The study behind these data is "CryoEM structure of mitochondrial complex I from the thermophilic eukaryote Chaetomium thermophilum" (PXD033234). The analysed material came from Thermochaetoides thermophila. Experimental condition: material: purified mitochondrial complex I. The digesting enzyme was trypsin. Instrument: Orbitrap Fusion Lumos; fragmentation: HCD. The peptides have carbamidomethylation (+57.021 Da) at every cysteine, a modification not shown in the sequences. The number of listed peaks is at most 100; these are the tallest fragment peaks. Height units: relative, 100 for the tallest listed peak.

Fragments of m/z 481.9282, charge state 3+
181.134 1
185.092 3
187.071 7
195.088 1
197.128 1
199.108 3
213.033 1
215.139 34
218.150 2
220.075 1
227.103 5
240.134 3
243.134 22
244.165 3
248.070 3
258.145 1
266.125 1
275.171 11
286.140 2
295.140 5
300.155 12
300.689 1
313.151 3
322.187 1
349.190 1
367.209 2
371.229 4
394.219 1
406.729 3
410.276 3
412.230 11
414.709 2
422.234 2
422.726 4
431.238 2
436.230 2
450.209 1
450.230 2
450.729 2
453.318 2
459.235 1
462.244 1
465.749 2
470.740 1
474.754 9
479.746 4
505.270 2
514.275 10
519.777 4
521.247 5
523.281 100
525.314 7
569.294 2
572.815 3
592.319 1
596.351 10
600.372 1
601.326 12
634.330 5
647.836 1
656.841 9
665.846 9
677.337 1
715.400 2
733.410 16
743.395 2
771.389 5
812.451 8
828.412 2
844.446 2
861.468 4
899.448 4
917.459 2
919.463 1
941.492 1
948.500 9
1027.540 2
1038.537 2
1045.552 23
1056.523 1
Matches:
- IEGVPSQHAIHGAK (confidence 99%)
PTMs: none | Calculated mass: 1442.7630 Da | Mass error: -0.2 ppm | Matched intensity: 80% | Backbone bonds with an ion: 12 of 13 | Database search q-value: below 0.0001 | Species: Chaetomium thermophilum
Ion assignments: [(185.09, "internal-PS"), (187.07, "internal-EG"), (195.09, "internal-HG"), (197.13, "internal-VP"), (215.14, "a2"), (218.15, "y2"), (243.13, "b2"), (258.15, "y3-NH3"), (266.13, "internal-QH"), (275.17, "y3"), (286.14, "internal-EGV"), (295.14, "internal-PSQ-H2O"), (300.16, "b3"), (313.15, "internal-PSQ"), (322.19, "internal-HAI"), (367.21, "y7++"), (394.22, "y4-H2O"), (412.23, "y4"), (422.73, "y8-NH3++"), (431.24, "y8++"), (450.21, "internal-PSQH"), (465.75, "y9-H2O++"), (474.75, "y9++"), (514.28, "y10-H2O++"), (521.25, "internal-PSQHA"), (523.28, "y10++"), (525.31, "y5"), (572.82, "y11++"), (592.32, "y12-H2O++"), (596.35, "y6"), (601.33, "y12++"), (634.33, "internal-PSQHAI"), (656.84, "y13-H2O++"), (665.85, "y13++"), (733.41, "y7"), (844.45, "y8-NH3"), (861.47, "y8"), (919.46, "b9"), (948.50, "y9"), (1027.54, "y10-H2O"), (1045.55, "y10")]